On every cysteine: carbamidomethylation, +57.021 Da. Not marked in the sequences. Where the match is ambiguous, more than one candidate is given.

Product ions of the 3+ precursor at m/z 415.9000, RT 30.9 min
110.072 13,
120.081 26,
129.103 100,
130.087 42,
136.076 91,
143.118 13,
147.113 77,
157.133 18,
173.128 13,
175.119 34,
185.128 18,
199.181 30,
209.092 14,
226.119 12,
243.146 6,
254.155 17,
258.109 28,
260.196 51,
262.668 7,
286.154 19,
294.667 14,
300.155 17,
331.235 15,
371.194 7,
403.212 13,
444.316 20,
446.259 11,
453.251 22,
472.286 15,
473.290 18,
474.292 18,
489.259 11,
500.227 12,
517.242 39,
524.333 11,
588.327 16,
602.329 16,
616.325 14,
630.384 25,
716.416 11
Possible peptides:
  [+43.0058]-MRWVWALLK [0.90]
Modifications: carbamylation on the N-terminus; Molecular formula: C60H92N16O11S; Precursor error: -5.6 ppm; Matched intensity: 35%; Backbone bonds with an ion: 4 of 8; Observed mass: 1244.678 Da
Assignments: 129.103 [y1-H2O] | 147.113 [y1] | 260.196 [y2] | 130.087 [y1-NH3] | 517.242 [b3] | 444.316 [y4]

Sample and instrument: The sample comes from Homo sapiens. The sample: strain: primary human umbilical vein endothelial cells (HUVEC); material: cells; extract: nuclear protein fraction; treatment: untreated control; method: Q Exactive, data-dependent label-free. Proteolysis was carried out with trypsin. The fragments were produced by HCD.